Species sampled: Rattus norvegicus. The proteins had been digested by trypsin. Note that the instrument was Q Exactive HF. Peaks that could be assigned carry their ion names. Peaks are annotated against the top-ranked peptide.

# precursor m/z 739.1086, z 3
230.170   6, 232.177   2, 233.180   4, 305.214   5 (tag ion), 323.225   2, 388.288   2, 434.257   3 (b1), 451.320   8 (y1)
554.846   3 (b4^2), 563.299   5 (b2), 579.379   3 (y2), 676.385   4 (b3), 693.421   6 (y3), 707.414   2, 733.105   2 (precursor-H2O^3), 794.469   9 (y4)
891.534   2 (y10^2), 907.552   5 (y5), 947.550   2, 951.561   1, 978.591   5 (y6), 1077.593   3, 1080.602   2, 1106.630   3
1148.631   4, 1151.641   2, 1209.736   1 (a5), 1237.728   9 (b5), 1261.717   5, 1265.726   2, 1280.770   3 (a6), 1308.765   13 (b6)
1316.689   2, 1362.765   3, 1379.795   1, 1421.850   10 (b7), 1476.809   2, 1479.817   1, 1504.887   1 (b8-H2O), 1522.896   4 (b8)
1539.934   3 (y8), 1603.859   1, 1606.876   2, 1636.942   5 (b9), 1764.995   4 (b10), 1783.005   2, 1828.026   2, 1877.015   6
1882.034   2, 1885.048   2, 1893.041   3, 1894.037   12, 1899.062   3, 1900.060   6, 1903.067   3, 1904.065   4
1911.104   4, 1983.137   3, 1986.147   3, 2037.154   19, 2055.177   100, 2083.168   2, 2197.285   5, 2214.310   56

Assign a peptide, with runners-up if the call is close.
- (tmtpro)-EEIK(tmtpro)EALTNQK(tmtpro) 0.99

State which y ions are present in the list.
y1, y2, y3, y4, y5, y6, y8 and y10.

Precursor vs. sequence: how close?
The m/z should be 739.1087 in theory, so the error is -0.1 ppm.

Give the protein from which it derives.
MAP/microtubule affinity-regulating kinase 4 (Mark4, D4A6T9), residues 346 to 356.